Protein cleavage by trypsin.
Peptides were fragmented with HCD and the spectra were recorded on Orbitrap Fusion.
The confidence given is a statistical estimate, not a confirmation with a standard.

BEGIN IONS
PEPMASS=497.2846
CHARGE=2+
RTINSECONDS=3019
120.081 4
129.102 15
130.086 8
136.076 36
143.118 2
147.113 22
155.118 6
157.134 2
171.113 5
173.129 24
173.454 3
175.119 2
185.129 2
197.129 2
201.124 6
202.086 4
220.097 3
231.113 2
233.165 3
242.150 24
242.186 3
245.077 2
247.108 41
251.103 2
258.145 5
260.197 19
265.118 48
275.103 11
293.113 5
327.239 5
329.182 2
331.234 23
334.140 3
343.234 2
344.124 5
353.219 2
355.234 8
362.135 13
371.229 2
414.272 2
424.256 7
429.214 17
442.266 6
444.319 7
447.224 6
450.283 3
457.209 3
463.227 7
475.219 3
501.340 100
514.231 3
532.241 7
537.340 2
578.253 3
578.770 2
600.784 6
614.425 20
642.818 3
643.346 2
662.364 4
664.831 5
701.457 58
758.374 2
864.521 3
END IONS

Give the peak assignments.
147.113 y1 +K | 260.197 y2 +L | 331.234 y3 +A | 444.319 y4 +L | 501.340 y5 +G | 614.425 y6 +I | 701.457 y7 +S | 864.521 y8 +Y | 293.113 b2 +EY | 129.102 y1-H2O | 130.086 y1-NH3 | 242.186 y2-H2O | 275.103 b2-H2O | 362.135 b3-H2O | 475.219 b4-H2O | 532.241 b5-H2O | 265.118 a2 | 143.118 internal IG-CO | 157.134 internal LA-CO | 171.113 internal IG | 173.129 internal SI-CO | 185.129 internal LA | 201.124 internal SI | 242.150 internal GLA | 251.103 internal YS | 258.145 internal SIG | 355.234 internal IGLA | 371.229 internal SIGL | 136.076 imm(Y)

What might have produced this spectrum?
EYSIGLALK, 0.99

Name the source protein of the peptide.
Phosphoribosylamine--glycine ligase (purD, A0A2D3WIW5, Sulfurospirillum cavolei), residues 12 to 20; the same sequence is also encoded elsewhere (other genes: 1).